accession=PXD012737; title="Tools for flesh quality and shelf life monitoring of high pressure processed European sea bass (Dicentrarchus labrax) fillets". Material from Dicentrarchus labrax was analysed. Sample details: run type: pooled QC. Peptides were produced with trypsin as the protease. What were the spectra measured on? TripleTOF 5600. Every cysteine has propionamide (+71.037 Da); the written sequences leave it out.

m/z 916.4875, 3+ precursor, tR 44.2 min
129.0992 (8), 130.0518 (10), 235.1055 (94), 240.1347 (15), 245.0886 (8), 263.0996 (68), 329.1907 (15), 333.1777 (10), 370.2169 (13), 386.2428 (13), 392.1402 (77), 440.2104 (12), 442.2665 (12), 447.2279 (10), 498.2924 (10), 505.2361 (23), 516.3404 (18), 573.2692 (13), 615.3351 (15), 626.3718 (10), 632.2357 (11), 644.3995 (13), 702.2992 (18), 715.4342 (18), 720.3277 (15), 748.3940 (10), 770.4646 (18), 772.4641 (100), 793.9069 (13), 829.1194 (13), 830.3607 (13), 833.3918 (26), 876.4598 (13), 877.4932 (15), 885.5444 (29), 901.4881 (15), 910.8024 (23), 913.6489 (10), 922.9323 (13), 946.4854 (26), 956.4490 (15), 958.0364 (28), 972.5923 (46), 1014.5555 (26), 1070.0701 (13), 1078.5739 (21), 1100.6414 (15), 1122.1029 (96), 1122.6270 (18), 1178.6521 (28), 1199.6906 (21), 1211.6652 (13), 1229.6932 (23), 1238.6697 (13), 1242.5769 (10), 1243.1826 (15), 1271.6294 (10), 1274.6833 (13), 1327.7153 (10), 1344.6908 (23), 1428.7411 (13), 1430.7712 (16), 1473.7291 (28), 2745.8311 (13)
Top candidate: DFEISQLLSKIEDEQSLGAQLQKK (99%)
Molecular formula: C120H199N31O42
Theoretical neutral mass: 2746.4389 Da
Cleavages seen: 18 of 23
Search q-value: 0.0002
Assignments: 772.4641 y7, 1122.1029 y20 2+, 235.1055 a2, 392.1402 b3, 263.0996 b2, 972.5923 y9, 885.5444 y8, 958.0364 y17 2+, 1178.6521 y21 2+, 1473.7291 y13, 833.3918 b7, 946.4854 b8, 1014.5555 y18 2+, 505.2361 b4, 1344.6908 y12, 910.8024 precursor-NH3 3+, 1229.6932 y11, 1078.5739 y19 2+, 702.2992 b6-H2O, 516.3404 y4, 715.4342 y6, 615.3351 y11 2+, 720.3277 b6, 901.4881 y16 2+, 1100.6414 y10, 1243.1826 y22 2+, 386.2428 y3-NH3, 644.3995 y5, 793.9069 y14 2+, 829.1194 y22 3+, 922.9323 b16-H2O 2+, 1070.0701 y19-NH3 2+, 1211.6652 y11-H2O, 1274.6833 b11, 245.0886 b2-H2O